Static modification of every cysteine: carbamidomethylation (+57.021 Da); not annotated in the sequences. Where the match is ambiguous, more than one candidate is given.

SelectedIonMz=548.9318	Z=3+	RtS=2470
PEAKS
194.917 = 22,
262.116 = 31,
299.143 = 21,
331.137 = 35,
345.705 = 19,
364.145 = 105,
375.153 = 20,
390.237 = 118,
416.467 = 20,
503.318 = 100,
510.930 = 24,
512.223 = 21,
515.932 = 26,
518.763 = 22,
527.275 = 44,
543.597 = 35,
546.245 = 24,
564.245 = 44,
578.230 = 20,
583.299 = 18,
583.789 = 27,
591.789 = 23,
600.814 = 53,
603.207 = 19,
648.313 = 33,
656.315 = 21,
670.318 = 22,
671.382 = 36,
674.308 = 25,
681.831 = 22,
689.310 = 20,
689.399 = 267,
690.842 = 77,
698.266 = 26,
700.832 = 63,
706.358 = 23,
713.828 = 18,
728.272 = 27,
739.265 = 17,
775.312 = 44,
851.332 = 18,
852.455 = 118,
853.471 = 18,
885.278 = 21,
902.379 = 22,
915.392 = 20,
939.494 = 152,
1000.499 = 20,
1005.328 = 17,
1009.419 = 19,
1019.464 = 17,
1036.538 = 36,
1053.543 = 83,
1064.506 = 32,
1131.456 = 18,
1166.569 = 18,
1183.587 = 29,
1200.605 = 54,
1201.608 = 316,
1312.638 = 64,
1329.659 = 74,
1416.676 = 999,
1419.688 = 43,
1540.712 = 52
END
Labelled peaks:
390.237 → y3
503.318 → y4
689.399 → y5
852.455 → y6
939.494 → y7
1053.543 → y8
527.275 → y8++
1200.605 → y9
600.814 → y9++
1329.659 → y10
1416.676 → y11
671.382 → y5-H2O
518.763 → y8-NH3++
1183.587 → y9-NH3
591.789 → y9-H2O++
1312.638 → y10-NH3
656.315 → y10-H2O++
775.312 → b7-H2O
Interpretation: DLSEFNSYWLDKK
Est. probability: 0.99
Molecular formula: C76H109N17O24
Calculated mass: 1643.7831 Da
Mass error: -5.8 ppm
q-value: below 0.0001
From protein: Nucleotidyl transferase (Fjoh_0349, A5FN27)
Position in protein: 117-129
Observed mass: 1643.774 Da
Residues the ladder does not order: D1-L2, D11-K13

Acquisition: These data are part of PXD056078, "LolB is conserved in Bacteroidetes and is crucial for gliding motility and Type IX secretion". Taxonomy: Flavobacterium johnsoniae. enzyme=trypsin. The measurements were made on timsTOF Pro.